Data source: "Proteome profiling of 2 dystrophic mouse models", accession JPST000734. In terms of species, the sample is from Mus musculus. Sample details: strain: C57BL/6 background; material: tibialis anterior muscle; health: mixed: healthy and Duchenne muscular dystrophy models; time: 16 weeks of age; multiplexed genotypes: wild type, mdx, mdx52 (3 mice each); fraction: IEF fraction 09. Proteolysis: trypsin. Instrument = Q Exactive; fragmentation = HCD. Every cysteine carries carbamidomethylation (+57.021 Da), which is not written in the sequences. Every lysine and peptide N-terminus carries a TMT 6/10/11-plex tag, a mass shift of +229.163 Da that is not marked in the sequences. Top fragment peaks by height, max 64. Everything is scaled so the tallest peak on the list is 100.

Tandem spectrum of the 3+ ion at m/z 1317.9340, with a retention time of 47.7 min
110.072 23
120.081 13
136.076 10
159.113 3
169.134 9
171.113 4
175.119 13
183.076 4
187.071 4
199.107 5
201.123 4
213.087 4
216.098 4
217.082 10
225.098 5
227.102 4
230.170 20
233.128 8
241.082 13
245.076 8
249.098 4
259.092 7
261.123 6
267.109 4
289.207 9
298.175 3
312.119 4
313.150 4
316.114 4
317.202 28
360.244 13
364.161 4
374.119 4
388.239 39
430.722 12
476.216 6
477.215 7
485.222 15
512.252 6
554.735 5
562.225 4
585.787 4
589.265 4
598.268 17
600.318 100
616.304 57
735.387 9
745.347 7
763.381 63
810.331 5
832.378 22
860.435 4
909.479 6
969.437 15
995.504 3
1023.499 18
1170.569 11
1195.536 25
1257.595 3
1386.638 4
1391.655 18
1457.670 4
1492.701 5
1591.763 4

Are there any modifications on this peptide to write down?
Nope.

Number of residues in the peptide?
Residues: 34.

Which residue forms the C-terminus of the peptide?
It is arginine (R).

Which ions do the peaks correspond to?
* 175.119 = y1
* 616.304 = y5
* 745.347 = y6
* 832.378 = y7
* 969.437 = y8
* 485.222 = y8^2
* 1195.536 = y10
* 598.268 = y10^2
* 1391.655 = y12
* 1492.701 = y13
* 1591.763 = y14
* 317.202 = b1
* 388.239 = b2
* 600.318 = b4
* 763.381 = b5
* 860.435 = b6
* 1023.499 = b7
* 1170.569 = b8
* 1257.595 = b9
* 1386.638 = b10
* 1457.670 = b11
* 476.216 = y8-H2O^2
* 589.265 = y10-H2O^2
* 289.207 = a1
* 360.244 = a2
* 735.387 = a5
* 995.504 = a7
* 171.113 = TP-CO internal
* 187.071 = AD internal
* 199.107 = TP internal
* 201.123 = VT internal
* 213.087 = PD internal
* 216.098 = SQ internal
* 217.082 = SE internal
* 225.098 = HS internal
* 227.102 = PE internal
* 233.128 = YP-CO internal
* 241.082 = EE-H2O internal
* 245.076 = DE internal
* 249.098 = EH-H2O internal
* 259.092 = EE internal
* 261.123 = YP internal
* 267.109 = EH internal
* 298.175 = VTP internal
* 313.150 = PSQ internal
* 316.114 = EAD internal
* 364.161 = PEH internal
* 374.119 = DEE internal
* 110.072 = H immonium
* 120.081 = F immonium
* 136.076 = Y immonium
* 230.170 = intact tag

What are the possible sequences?
SAPDYPYFSEADEEEAGSSVVTPVPEHSEPSQER
Certainty: 99%

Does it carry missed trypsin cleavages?
There are none.

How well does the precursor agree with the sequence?
Referenced to the computed m/z of 1317.9343, the error is -0.2 ppm.